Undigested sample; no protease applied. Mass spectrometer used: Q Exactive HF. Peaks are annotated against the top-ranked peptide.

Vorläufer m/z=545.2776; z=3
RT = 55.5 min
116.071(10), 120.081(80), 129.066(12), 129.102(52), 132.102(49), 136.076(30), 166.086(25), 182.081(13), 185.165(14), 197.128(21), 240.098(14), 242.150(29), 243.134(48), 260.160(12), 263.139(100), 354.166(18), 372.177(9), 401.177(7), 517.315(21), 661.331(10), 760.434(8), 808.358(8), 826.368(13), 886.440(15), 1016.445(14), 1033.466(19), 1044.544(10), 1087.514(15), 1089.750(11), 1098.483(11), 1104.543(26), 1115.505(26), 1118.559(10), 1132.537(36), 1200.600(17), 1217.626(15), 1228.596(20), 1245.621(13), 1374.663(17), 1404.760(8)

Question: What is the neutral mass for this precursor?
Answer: 1632.811 Da [(m/z − 1.00728) × 3].

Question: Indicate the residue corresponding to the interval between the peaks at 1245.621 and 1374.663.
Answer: The gap equals 129.042 and corresponds to glutamate (E), which has a residue mass of 129.043.

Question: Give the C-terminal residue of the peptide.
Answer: L/I, leucine or isoleucine.

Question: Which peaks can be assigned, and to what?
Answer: 120.08 = F immonium, 132.10 = y(1), 243.13 = y(2)-NH3, 1132.54 = b(9), 242.15 = y(2)-H2O, 1115.51 = b(9)-NH3, 1104.54 = a(9), 1228.60 = b(10)-NH3, 1033.47 = b(8), 1374.66 = b(11), 1217.63 = a(10), 1016.45 = b(8)-NH3, 1245.62 = b(10), 260.16 = y(2), 372.18 = y(3)-NH3, 401.18 = b(3)

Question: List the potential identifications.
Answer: RDEKENNFVLEQL, almost certain

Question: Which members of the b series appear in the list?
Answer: b3, b8, b9, b10 and b11.

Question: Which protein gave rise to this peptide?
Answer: Lymphocyte antigen 75 (LY75, O60449, Homo sapiens), residues 1290 to 1302.